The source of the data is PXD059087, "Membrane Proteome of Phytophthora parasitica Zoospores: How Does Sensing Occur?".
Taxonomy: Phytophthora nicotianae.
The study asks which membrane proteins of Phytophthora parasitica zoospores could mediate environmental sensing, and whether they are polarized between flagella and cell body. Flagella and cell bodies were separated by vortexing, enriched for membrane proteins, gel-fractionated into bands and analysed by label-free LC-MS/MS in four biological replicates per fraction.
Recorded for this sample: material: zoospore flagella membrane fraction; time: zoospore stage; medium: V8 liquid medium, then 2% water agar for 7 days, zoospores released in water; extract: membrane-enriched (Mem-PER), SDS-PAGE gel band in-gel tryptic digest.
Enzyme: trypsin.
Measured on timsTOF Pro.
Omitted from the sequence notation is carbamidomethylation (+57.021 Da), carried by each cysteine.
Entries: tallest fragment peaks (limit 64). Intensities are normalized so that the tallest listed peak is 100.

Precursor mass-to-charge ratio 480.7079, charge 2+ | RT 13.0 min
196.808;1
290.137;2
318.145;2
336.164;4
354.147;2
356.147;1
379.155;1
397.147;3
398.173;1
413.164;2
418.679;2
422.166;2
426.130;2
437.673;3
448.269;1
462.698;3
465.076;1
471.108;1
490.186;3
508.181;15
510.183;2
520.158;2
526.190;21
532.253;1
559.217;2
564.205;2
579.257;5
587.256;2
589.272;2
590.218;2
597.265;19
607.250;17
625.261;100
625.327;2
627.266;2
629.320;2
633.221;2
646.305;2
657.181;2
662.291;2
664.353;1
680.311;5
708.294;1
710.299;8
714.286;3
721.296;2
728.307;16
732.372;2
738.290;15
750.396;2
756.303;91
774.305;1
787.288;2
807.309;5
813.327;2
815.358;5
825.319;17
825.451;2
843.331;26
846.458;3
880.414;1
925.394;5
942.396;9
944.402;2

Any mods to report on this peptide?
Modifications to report: none.

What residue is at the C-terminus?
Residue: valine (V).

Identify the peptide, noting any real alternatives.
EHSGDVMSV (prob. 0.95)

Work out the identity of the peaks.
336.164: y3; 354.147: b3; 526.190: b5; 625.261: b6; 756.303: b7; 843.331: b8; 422.166: b8^2+; 318.145: y3-H2O; 532.253: y5-H2O; 589.272: y6-H2O; 508.181: b5-H2O; 607.250: b6-H2O; 738.290: b7-H2O; 825.319: b8-H2O; 413.164: b8-H2O^2+; 597.265: a6; 728.307: a7; 397.147: internal HSGD

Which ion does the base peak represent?
Peak at m/z 625.261, assigned b6: the first 6 residues (EHSGDV), charge 1+.

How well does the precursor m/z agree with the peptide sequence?
Theoretical m/z 480.7082; mass error -0.6 ppm.

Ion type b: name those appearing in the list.
b3, b5, b6, b7 and b8.

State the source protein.
Guanine nucleotide-binding protein subunit beta (L916_20344, W2HXC8), residues 183 to 191; number of other genes with the same peptide: 1.